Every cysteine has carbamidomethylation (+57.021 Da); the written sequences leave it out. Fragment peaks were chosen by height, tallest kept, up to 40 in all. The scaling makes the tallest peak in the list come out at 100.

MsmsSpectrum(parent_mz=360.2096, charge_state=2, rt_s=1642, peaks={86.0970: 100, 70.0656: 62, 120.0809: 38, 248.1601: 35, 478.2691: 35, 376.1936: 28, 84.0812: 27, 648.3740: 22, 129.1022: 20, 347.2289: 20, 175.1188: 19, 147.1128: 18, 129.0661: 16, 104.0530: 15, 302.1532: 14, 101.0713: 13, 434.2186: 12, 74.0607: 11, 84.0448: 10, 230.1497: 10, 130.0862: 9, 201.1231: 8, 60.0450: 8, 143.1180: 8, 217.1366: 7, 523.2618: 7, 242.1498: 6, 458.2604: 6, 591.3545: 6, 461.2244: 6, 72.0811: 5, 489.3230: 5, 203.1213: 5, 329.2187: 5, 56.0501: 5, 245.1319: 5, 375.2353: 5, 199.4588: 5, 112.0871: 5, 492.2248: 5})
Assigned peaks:
| m/z | ion |
|---|---|
| 147.1128 | y(1) +K |
| 248.1601 | y(2) +T |
| 347.2289 | y(3) +V |
| 478.2691 | y(4) +M |
| 591.3545 | y(5) +L |
| 648.3740 | y(6) +G |
| 129.0661 | b(2) +AG |
| 242.1498 | b(3) +L |
| 129.1022 | y(1)-H2O |
| 130.0862 | y(1)-NH3 |
| 230.1497 | y(2)-H2O |
| 329.2187 | y(3)-H2O |
| 101.0713 | a(2) |
| 201.1231 | int(VT) |
| 217.1366 | int(LM-CO) |
| 245.1319 | int(LM) |
| 302.1532 | int(GLM) |
| 72.0811 | Imm-V |
| 74.0607 | Imm-T |
| 84.0812 | Imm-K-NH3 |
| 86.0970 | Imm-L/I |
| 104.0530 | Imm-M |
Leading candidate: AGLMVTK
Confidence in the match: 0.99
Modifications: none
Error: -0.1 ppm
Intensity explained: 63%
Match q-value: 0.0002
Measured neutral mass: 718.405 Da
Stretches of unproven order: none

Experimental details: Sample organism: Schistosoma mansoni. Recorded for this sample: material: esophageal fragment; time: adult, 45 days after mouse infection. Proteins were cut into peptides with trypsin.